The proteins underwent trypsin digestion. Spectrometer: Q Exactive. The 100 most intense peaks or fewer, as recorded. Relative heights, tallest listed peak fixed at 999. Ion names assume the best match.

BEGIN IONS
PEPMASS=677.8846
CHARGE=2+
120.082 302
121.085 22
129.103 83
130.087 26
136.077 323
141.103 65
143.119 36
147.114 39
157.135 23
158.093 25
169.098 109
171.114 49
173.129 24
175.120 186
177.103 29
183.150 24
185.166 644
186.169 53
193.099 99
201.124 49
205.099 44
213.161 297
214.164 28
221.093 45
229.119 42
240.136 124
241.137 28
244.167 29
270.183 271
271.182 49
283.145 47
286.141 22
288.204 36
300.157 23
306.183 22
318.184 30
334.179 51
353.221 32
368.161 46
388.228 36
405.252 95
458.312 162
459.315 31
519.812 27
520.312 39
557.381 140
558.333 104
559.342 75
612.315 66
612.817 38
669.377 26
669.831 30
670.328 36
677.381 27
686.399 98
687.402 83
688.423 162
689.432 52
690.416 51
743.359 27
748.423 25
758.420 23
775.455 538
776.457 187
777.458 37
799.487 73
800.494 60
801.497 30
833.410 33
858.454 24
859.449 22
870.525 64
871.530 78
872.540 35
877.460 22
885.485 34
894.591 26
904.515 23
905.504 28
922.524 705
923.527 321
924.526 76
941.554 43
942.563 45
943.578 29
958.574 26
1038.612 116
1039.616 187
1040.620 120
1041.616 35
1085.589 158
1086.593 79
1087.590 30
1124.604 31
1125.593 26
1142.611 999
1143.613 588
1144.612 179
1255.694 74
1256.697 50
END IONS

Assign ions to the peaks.
175.120 → y1
288.204 → y2
458.312 → y4
557.381 → y5
688.423 → y6
775.455 → y7
388.228 → y7(2+)
922.524 → y8
1085.589 → y9
1142.611 → y10
1255.694 → y11
213.161 → b2
270.183 → b3
158.093 → y1-NH3
904.515 → y8-H2O
905.504 → y8-NH3
1124.604 → y10-H2O
1125.593 → y10-NH3
185.166 → a2
669.377 → parent-NH3(2+)
143.119 → internal-LG-CO
171.114 → internal-LG
193.099 → internal-GY-CO
221.093 → internal-GY
334.179 → internal-LGY
368.161 → internal-GYF
120.082 → imm F
136.077 → imm Y
121.085 → imm F iso1
186.169 → a2 iso1
214.164 → b2 iso1
459.315 → y4 iso1
689.432 → y6 iso1
776.457 → y7 iso1
777.458 → y7 iso2
923.527 → y8 iso1
924.526 → y8 iso2
1086.593 → y9 iso1
1087.590 → y9 iso2
1143.613 → y10 iso1
1144.612 → y10 iso2
1256.697 → y11 iso1

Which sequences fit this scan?
VLGYFSMVGLLR - 0.99

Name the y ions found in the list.
y1, y2, y4, y5, y6, y7, y8, y9, y10 and y11.